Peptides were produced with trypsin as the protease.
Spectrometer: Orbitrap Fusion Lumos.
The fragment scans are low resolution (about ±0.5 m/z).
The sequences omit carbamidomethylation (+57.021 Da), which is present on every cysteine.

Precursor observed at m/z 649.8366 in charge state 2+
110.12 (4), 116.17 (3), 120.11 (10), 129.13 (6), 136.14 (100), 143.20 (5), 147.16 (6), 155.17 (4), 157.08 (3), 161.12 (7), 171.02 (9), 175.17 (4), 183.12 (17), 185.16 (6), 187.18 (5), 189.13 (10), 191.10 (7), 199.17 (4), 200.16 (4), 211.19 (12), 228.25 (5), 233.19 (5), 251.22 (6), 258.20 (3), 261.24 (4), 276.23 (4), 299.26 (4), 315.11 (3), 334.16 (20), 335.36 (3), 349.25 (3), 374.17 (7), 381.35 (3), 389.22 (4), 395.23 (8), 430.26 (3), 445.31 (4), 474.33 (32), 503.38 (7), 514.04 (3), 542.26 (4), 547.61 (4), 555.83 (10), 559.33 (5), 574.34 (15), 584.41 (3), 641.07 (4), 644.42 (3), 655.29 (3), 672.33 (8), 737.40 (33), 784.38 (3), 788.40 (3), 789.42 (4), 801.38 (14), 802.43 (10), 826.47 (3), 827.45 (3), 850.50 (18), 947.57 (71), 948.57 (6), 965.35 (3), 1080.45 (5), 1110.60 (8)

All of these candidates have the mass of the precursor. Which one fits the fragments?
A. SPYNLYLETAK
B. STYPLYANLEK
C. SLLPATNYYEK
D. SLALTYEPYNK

B. Ion types: b and y; matched: 2 for A, 12 for B, 2 for C and 3 for D.

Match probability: 0.99
Fragment annotation:
129.13 y1-H2O
136.14 Y immonium
147.16 y1
161.12 a2
171.02 b2-H2O
189.13 b2
258.20 y2-H2O
276.23 y2
334.16 b3-H2O
389.22 y3
474.33 y8(2+)
503.38 y4
555.83 y9(2+)
574.34 y5
737.40 y6
850.50 y7
947.57 y8
948.57 y8 isotope
1110.60 y9